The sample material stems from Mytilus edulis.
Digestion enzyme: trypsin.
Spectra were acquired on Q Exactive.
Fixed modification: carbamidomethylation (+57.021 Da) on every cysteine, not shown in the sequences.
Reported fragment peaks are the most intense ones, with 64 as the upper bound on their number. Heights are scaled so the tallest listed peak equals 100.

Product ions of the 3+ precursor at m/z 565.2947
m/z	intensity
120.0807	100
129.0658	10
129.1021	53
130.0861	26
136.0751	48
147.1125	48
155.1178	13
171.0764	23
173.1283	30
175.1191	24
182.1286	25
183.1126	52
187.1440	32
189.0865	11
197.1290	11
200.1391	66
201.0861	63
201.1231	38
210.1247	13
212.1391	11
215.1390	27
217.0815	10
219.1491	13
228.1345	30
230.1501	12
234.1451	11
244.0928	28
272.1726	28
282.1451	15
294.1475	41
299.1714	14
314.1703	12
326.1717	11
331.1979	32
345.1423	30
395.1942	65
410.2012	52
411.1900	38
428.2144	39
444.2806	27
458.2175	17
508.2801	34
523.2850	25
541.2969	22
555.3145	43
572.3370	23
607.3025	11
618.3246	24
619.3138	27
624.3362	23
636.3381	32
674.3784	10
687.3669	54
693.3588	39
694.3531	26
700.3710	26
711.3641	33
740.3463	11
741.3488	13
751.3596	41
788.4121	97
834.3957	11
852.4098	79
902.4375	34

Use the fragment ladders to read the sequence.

The precursor ion at m/z 565.2947 carries charge 3+, so its neutral mass is 1692.862 Da.

Start at 19.018 (water plus a proton) and follow the y series from the C-terminus:
y1 147.1125: +128.0947 = K
y2 294.1475: +147.0350 = M(+15.99)
y3 395.1942: +101.0467 = T
y4 508.2801: +113.0859 = L/I
y5 636.3381: +128.0580 = Q
y6 751.3596: +115.0215 = D
y7 852.4098: +101.0502 = T
Subtract the last y ion from the whole peptide (MH+): 841.46 = residues left unassigned

The b ladder begins at 1.007 (a proton) and is read from the N-terminus:
b2 228.1345: +227.1272 = a mass that would fit A + R, or L/I + N, or Q + V
b3 299.1714: +71.0369 = A
b4 428.2144: +129.0430 = E
b5 541.2969: +113.0825 = L/I

Given the precursor mass, the b ion at 541.2969 and the y ion at 852.4098 break bonds that are 301.17 apart: residues left unassigned

What the steps support is [gap 227.1272]AEL[gap 301.17]TDQLTM[+15.9949]K; they leave the rest open. Leu and Ile weigh the same, so both are written L.

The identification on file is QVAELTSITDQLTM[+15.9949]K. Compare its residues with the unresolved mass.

The gap of 227.1272 is QV, calculated 227.127.
The gap of 301.17 is TSI, calculated 301.164.
Its calculated mass is 1692.860 Da, and the precursor gives 1692.862.

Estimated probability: 0.99
Fragment ions:
- 147.1125: y1+
- 294.1475: y2+
- 395.1942: y3+
- 508.2801: y4+
- 636.3381: y5+
- 751.3596: y6+
- 852.4098: y7+
- 228.1345: b2+
- 299.1714: b3+
- 428.2144: b4+
- 541.2969: b5+
- 129.1021: y1-H2O+
- 130.0861: y1-NH3+
- 230.1501: y2-CH4SO+
- 331.1979: y3-CH4SO+
- 444.2806: y4-CH4SO+
- 572.3370: y5-CH4SO+
- 618.3246: y5-H2O+
- 619.3138: y5-NH3+
- 687.3669: y6-CH4SO+
- 788.4121: y7-CH4SO+
- 834.3957: y7-H2O+
- 210.1247: b2-H2O+
- 282.1451: b3-NH3+
- 410.2012: b4-H2O+
- 411.1900: b4-NH3+
- 523.2850: b5-H2O+
- 624.3362: b6-H2O+
- 711.3641: b7-H2O+
- 200.1391: a2+
- 171.0764: internal TS-H2O
- 173.1283: internal SI-CO
- 183.1126: internal SI-H2O
- 187.1440: internal LT-CO
- 189.0865: internal TS
- 197.1290: internal LT-H2O
- 201.0861: internal AE
- 201.1231: internal SI
- 215.1390: internal LT
- 217.0815: internal TD
- 244.0928: internal DQ
- 314.1703: internal AEL
- 345.1423: internal TDQ